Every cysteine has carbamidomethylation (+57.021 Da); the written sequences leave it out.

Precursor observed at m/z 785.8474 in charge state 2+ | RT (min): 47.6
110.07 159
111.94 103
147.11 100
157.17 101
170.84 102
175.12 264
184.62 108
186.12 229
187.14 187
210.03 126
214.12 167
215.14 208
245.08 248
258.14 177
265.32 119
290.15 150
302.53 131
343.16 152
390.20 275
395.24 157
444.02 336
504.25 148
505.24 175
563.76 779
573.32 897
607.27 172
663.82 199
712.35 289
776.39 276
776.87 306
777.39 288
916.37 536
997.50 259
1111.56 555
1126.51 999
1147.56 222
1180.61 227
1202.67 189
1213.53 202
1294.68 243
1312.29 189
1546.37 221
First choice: EDLSPICDHSQNR
Estimated probability: 0.98
Elemental formula: C62H99N21O25S | Mass error: -2.5 ppm | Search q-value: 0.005 | From protein: Tyrosine-protein phosphatase non-receptor type 2 (Ptpn2, Q06180) | Observed mass: 1569.680 Da
Assigned peaks:
y_1 175.12
y_4 504.25
y_7 916.37
y_9 1126.51
y_9^2 563.76
y_10 1213.53
y_10^2 607.27
y_11^2 663.82
b_2 245.08
imm H 110.07

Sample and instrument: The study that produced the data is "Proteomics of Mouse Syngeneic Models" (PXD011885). The sample derives from Mus musculus. Sample conditions: strain: CT26; tumor type: colorectal cancer; extract: membrane-enriched fraction. Protein digestion was performed with trypsin. Tandem mass spectra were obtained on Q Exactive by means of HCD fragmentation.